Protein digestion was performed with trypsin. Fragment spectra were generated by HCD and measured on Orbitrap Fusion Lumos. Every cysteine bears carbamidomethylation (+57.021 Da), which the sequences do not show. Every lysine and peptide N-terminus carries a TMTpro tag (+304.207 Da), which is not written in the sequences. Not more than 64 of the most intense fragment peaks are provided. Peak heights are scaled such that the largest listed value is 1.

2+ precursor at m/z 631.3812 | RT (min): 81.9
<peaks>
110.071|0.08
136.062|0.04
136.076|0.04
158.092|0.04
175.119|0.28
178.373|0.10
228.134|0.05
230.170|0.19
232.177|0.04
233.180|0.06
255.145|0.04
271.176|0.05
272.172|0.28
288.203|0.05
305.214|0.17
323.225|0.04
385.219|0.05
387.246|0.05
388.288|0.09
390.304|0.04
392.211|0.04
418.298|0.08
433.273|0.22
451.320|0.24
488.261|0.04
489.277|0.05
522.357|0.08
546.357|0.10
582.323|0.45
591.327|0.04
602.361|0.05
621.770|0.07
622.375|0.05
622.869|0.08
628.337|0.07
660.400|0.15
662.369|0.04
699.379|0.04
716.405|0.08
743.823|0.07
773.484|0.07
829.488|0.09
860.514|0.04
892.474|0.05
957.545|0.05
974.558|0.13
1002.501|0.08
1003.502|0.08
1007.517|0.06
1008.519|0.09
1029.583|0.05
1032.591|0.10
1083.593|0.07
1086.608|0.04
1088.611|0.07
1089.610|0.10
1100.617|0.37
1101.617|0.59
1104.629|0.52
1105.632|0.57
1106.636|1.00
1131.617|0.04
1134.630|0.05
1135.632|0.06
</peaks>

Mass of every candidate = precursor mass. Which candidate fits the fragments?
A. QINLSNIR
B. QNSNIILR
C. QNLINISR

QINLSNIR, listed as A. Matched ions (b and y): 12 for A, 5 for B and 7 for C.

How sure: 99%
Fragment assignments:
175.119: y1 +R
288.203: y2 +I
489.277: y4 +SN
602.361: y5 +L
716.405: y6 +N
829.488: y7 +I
433.273: b1 +Q
546.357: b2 +I
660.400: b3 +N
773.484: b4 +L
860.514: b5 +S
974.558: b6 +N
158.092: y1-NH3
271.176: y2-NH3
385.219: y3-NH3
699.379: y6-NH3
622.375: prec-H2O++
622.869: prec-NH3++
305.214: whole tag